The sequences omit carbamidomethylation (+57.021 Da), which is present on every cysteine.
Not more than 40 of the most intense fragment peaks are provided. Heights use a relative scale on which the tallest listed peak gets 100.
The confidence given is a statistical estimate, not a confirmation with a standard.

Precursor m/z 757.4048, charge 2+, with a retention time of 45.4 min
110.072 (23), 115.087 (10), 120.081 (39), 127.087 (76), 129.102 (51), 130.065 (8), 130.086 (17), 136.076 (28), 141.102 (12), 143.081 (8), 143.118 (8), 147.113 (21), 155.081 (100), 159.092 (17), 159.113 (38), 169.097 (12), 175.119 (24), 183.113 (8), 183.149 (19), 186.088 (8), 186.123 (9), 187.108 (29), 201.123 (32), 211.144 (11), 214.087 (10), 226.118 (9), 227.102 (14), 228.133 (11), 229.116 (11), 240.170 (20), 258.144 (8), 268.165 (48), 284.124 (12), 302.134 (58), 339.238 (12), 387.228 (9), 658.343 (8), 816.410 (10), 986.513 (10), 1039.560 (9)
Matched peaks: y1-H2O = 129.102; y1-NH3 = 130.086; y1 = 147.113; a2 = 159.113; b2-H2O = 169.097; b2 = 187.108; internal GLG = 228.133; y2-H2O = 258.144; b3-H2O = 284.124; b3 = 302.134; y6 = 658.343; y8 = 816.410; y10 = 986.513
Best hit: SVDIIGLGTGPEVEK (0.90)
Modified residues: none
Theoretical neutral mass: 1512.8035 Da
Precursor mass error: -5.6 ppm
Intensity explained: 33%
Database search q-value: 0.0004
Neutral mass: 1512.795 Da
Order taken from the database: S1-V2, G6-L7, G8-T9, G10-E14

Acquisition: Digest: trypsin. Method used for fragmentation: HCD.